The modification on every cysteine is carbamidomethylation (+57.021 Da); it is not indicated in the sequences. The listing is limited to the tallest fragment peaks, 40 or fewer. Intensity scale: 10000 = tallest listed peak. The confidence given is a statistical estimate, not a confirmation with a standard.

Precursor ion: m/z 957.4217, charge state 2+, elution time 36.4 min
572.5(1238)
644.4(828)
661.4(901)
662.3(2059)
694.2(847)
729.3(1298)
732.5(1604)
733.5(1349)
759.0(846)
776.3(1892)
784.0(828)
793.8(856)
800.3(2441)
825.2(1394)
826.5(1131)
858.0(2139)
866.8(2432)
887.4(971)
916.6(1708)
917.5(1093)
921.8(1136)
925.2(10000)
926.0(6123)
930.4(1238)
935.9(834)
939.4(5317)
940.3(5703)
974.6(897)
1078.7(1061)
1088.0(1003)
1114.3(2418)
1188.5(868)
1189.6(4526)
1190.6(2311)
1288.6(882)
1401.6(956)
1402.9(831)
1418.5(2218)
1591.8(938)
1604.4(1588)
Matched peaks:
y8: 826.5
y9 +N: 940.3
y11 +SS: 1114.3
b7: 729.3
b8 +A: 800.3
b9 +S: 887.4
b10 +S: 974.6
b15: 1418.5
b15-17: 1401.6
Best match: SPLTGCIASSNSGGEWGAY
How sure: fairly high, 90%
Other candidates: none
Error: +1.4 ppm
Explained intensity: 23%
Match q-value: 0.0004
Cleavage: one end was not made by the enzyme

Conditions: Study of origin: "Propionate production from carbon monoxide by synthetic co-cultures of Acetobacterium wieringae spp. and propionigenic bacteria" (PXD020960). Organisms in this study: Acetobacterium wieringae and Anaerotignum neopropionicum DSM 3847. Sample conditions: strain: Acetobacterium wieringae strain JM + Anaerotignum neopropionicum DSM 3847; material: cell pellet; treatment: carbon monoxide with 20 mM acetate; medium: basal medium with 1 mM formate, 0.1 g/L yeast extract, 20 mM acetate, CO/N2/CO2 (50:30:20) headspace; time: day 15; extract: SDS lysate, in-gel trypsin digest; fraction: gel slice 2. Digested with trypsin. Precursors were fragmented using CID; instrument: LTQ Orbitrap. Low-resolution MS/MS; allow 0.5 m/z on fragment masses.